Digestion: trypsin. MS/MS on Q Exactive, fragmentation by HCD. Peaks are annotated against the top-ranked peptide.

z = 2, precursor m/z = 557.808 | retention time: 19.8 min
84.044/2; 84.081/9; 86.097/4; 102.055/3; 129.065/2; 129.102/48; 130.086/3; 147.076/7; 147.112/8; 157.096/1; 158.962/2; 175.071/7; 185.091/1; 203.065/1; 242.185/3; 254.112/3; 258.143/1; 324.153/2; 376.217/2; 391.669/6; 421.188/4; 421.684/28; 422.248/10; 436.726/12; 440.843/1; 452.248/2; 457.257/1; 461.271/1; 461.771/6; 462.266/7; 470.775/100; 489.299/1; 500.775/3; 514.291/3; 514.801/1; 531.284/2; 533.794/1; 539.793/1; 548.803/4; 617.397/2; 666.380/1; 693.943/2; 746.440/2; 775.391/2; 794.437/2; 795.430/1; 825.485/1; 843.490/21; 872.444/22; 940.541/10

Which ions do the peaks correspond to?
y1	147.112
y3	376.217
y4	489.299
y5	617.397
y6	746.440
y7	843.490
y7^2	422.248
y8	940.541
y8^2	470.775
y9^2	514.291
b2	175.071
y1-H2O	129.102
y1-NH3	130.086
y2-NH3	258.143
y7-H2O	825.485
y8-H2O^2	461.771
y8-NH3^2	462.266
b3-H2O	254.112
a2	147.076
precursor-H2O^2	548.803
int(SP-CO)	157.096
int(SP)	185.091
int(KI)	242.185
int(PPE)	324.153
int(PPEK)	452.248
int(PPEKIT)	666.380
imm. E-H2O	84.044
imm. K-NH3	84.081
imm. L/I	86.097
imm. E	102.055

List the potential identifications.
SSPPEKITQK
ID confidence: 0.99
Could also be: none

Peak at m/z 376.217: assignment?
The peak at m/z 376.217 belongs to y3, i.e. the last 3 residues (TQK), charge 1+.